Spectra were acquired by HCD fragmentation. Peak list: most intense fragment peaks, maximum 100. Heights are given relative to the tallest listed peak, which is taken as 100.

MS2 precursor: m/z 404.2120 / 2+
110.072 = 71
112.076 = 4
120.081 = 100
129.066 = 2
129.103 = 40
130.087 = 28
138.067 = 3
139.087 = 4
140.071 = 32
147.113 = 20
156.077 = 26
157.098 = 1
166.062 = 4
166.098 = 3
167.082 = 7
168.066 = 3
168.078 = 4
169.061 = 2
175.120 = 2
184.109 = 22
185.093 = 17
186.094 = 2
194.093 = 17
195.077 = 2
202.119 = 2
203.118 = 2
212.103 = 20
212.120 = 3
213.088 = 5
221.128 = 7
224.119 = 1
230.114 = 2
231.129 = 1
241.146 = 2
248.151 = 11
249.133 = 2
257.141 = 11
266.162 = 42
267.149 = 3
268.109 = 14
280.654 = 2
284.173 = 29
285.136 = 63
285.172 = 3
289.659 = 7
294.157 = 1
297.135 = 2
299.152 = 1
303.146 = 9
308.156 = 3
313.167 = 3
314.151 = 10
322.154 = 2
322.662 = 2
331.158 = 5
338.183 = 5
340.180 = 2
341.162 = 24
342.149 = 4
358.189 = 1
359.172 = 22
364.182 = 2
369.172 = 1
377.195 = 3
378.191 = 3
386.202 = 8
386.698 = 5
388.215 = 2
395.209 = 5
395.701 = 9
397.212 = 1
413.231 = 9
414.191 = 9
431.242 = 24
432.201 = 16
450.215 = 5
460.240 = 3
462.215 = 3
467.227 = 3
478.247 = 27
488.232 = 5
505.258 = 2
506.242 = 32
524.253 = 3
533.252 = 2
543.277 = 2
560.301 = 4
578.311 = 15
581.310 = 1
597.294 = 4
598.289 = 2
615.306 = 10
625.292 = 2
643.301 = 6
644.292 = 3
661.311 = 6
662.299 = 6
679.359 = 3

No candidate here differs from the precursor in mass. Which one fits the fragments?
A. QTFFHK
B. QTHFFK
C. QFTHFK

Option: A; peptide: QTFFHK.

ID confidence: high, 98%
Peak annotations: 110.07 -> immonium H | 120.08 -> immonium F | 129.10 -> y1-H2O | 130.09 -> y1-NH3 | 147.11 -> y1 | 202.12 -> a2 | 212.10 -> b2-H2O | 213.09 -> b2-NH3 | 230.11 -> b2 | 257.14 -> internal FH-CO | 266.16 -> y2-H2O | 267.15 -> y2-NH3 | 284.17 -> y2 | 285.14 -> internal FH | 289.66 -> y4(2+) | 322.15 -> b5-H2O(2+) | 331.16 -> b5(2+) | 340.18 -> y5(2+) | 359.17 -> b3-H2O | 395.21 -> precursor-H2O(2+) | 395.70 -> precursor-NH3(2+) | 413.23 -> y3-H2O | 431.24 -> y3 | 432.20 -> internal FFH | 506.24 -> b4-H2O | 524.25 -> b4 | 533.25 -> internal TFFH | 560.30 -> y4-H2O | 578.31 -> y4 | 643.30 -> b5-H2O | 661.31 -> b5 | 679.36 -> y5